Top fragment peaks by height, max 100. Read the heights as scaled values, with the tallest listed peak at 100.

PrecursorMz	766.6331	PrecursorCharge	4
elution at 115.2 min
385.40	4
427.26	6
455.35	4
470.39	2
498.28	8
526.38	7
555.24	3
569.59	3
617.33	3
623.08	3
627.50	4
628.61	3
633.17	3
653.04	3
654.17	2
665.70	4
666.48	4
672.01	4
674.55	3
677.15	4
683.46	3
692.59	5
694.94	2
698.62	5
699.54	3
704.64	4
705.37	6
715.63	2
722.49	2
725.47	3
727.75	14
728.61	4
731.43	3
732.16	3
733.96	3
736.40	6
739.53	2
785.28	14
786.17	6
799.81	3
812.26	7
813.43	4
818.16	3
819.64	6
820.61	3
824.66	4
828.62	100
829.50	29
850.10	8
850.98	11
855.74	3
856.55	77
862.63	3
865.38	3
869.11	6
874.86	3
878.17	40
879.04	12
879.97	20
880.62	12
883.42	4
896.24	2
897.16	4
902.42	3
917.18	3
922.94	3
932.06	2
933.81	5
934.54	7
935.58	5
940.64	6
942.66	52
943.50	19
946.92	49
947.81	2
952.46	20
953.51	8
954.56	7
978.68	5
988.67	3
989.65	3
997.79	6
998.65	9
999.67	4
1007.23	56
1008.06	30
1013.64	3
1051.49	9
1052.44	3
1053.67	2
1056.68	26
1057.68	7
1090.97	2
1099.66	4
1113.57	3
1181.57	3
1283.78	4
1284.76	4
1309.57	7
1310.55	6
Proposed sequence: ILAEAPDGGQVEEVSDTVDTWHFIH(+57.02)LK 30% / ILAEAPDGGQVEEVSDTVDTWH(+57.02)FIHLK 30% / ILAEAPDGGQVEEVSDTVD(+57.02)TWHFIHLK 10%
Observed mass: 3062.503 Da
Explained peaks (best match): 727.75 y11^2, 828.62 y13^2, 878.17 y14^2, 942.66 y15^2, 1007.23 y16^2, 1056.68 y17^2, 879.97 y23^3, 946.92 y25^3, 427.26 b4, 498.28 b5, 952.46 b10, 1051.49 b11, 1309.57 b13, 856.55 b17^2, 785.28 y12^2 or y20^3, 953.51 b10+i, 1052.44 b11+i, 1310.55 b13+i

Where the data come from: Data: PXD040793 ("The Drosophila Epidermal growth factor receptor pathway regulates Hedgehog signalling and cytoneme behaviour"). Sample origin: Drosophila melanogaster. Digestion of the proteins employed trypsin. Acquisition details: instrument LTQ Orbitrap Velos, fragmentation CID. The fragment scans are low resolution (about ±0.5 m/z).